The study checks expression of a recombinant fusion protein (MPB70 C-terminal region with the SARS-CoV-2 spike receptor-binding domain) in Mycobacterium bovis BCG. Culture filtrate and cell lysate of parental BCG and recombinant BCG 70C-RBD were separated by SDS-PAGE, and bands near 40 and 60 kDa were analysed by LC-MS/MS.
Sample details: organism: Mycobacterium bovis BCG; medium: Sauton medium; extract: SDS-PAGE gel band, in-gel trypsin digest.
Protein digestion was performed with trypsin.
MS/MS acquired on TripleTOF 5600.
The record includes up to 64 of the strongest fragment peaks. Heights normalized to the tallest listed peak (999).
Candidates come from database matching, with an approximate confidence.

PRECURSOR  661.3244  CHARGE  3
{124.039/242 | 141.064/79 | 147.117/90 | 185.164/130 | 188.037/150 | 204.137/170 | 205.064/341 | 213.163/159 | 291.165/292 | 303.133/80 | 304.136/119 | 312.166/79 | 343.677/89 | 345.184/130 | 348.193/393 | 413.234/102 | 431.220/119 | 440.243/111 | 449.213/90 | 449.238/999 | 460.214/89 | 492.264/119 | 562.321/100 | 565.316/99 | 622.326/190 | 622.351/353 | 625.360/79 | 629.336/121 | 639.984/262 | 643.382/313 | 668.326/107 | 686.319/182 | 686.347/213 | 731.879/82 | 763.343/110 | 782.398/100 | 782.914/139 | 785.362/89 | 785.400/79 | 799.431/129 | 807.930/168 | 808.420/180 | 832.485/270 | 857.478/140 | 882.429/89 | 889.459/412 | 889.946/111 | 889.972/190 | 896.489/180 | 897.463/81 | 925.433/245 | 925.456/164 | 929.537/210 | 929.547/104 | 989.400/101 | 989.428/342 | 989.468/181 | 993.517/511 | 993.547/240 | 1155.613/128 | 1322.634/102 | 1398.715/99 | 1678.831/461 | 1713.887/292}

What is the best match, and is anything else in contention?
1. GM[Oxidation]VDTSRPEPPIGHAM[Oxidation]VR: very high

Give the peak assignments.
* 141.06 = b2-CH4SO
* 205.06 = b2
* 304.14 = b3
* 343.68 = y6++
* 440.24 = y8-NH3++
* 460.21 = internal DTSR
* 492.26 = y4
* 565.32 = y5-CH4SO
* 622.35 = y6-CH4SO
* 629.34 = y5
* 668.33 = b13-H2O++
* 686.35 = y6
* 731.88 = y13++
* 763.34 = b7
* 782.40 = y14++
* 799.43 = y7
* 832.49 = y8-CH4SO
* 889.46 = y16++
* 889.97 = y16++ isotope
* 896.49 = y8
* 925.43 = b9-CH4SO
* 929.54 = y9-CH4SO
* 989.43 = b9
* 993.52 = y9
* 1678.83 = y15

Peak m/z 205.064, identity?
The peak at m/z 205.064 belongs to b2, i.e. the first 2 residues (GM), charge 1+.

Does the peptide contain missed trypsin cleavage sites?
No, none.

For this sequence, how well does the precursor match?
Theoretical m/z 661.3243; mass error +0.2 ppm.

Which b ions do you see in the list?
b2, b3, b7 and b9.